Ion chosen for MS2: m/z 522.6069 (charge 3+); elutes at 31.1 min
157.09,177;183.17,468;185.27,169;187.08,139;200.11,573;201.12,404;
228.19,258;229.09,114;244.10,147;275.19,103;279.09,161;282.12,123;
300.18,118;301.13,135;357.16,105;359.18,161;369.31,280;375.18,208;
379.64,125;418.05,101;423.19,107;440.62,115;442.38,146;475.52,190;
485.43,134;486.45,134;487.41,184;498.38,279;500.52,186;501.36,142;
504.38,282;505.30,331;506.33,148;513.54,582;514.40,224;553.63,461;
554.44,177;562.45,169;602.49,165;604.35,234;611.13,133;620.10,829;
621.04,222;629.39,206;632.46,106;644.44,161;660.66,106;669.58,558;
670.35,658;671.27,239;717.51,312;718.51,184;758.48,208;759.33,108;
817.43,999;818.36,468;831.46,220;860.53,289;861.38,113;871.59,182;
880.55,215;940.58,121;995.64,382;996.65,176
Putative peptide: EVVDQDYLESIKK
Posterior probability: 99%
Chemical formula: C69H112N16O25 | Calculated mass: 1564.7985 Da | Error: +0.3 ppm | Explained intensity: 25% | Measured neutral mass: 1564.799 Da
Fragment annotation:
275.19,y2
300.18,a3
359.18,y6(2+)
475.52,y4
498.38,y8(2+)
562.45,y9(2+)
604.35,y5
620.10,y10(2+)
669.58,y11(2+)
717.51,y6
718.51,y6 isotope
880.55,y7
995.64,y8
996.65,y8 isotope

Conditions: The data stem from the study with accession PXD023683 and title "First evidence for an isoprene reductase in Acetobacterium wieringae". Sample conditions: organism: enrichment culture (Acetobacterium wieringae and Comamonas sp.); material: cells; medium: H2/bicarbonate minimal medium; treatment: isoprene; time: 10 days. The proteins had been digested by trypsin. Spectra from Orbitrap Fusion Lumos, fragmentation method HCD. Fragment m/z values are accurate only to about 0.5.